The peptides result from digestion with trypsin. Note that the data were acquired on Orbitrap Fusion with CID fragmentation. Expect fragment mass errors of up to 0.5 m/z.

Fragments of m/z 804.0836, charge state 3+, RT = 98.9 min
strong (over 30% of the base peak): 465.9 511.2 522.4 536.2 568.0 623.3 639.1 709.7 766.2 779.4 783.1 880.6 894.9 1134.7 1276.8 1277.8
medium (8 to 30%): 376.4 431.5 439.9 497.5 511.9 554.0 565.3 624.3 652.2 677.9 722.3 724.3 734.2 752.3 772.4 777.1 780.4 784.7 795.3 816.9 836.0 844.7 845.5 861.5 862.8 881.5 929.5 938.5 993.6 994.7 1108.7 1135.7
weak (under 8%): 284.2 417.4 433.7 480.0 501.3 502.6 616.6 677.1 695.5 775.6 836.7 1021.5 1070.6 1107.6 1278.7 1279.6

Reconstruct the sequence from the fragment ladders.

The precursor ion (m/z 804.0836, charge 3+) has a neutral mass of 2409.229 Da.

The y-ion series, read from the C-terminus, with a start of 19.018 (water plus a proton):
y1 376.4: +357.4 = K(+229.16)
y2 536.2: +159.8 = C(+57.02)
y3 623.3: +87.1 = S
y4 722.3: +99.0 = V
y5 779.4: +57.1 = G
y6 880.6: +101.2 = T
y7 993.6: +113.0 = L/I
y8 1108.7: +115.1 = D
y10 1276.8: +168.1 = a gap that fits A + P (order open)
Gap from the last y ion to MH+: 1133.4 = a gap of unknown composition

b series from the N-terminal end, starting value H+ (1.007):
b(n) 724.3: +723.3 = a gap that fits H + K(+229.16), after taking off the terminal +229.16 (order open)
b(n) 861.5: +137.2 = H
b(n) 1021.5: +160.0 = C(+57.02)
b(n) 1134.7: +113.2 = L/I

Together the steps give (723.3 Da)HC[Carbamidomethyl]L(168.1 Da)DLTGVSC[Carbamidomethyl]K[TMT6plex], with each open stretch written as its mass. Any L could be I.

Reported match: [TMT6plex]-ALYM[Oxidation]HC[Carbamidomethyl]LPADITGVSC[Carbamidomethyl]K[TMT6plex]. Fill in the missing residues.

723.3 = [TMT6plex]-ALYM[Oxidation] (calculated 723.383)
168.1 = PA (calculated 168.090)
The whole peptide comes to 2409.226 Da, against 2409.229 measured.

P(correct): 0.99
Annotated peaks:
y1 376.4
b5++ 431.5
y7++ 497.5
b6++ 511.2
y2 536.2
b7++ 568.0
b8++ 616.6
y3 623.3
y3 isotope 624.3
y10++ 639.1
b9++ 652.2
y11++ 695.5
b10++ 709.7
y4 722.3
b4 724.3
b11++ 766.2
y12++ 775.6
y5 779.4
y5 isotope 780.4
b12++ 816.9
b5 861.5
y6 880.6
y6 isotope 881.5
b14++ 894.9
y7 993.6
y7 isotope 994.7
b6 1021.5
y8 1108.7
b7 1134.7
b7 isotope 1135.7
y10 1276.8
y10 isotope 1277.8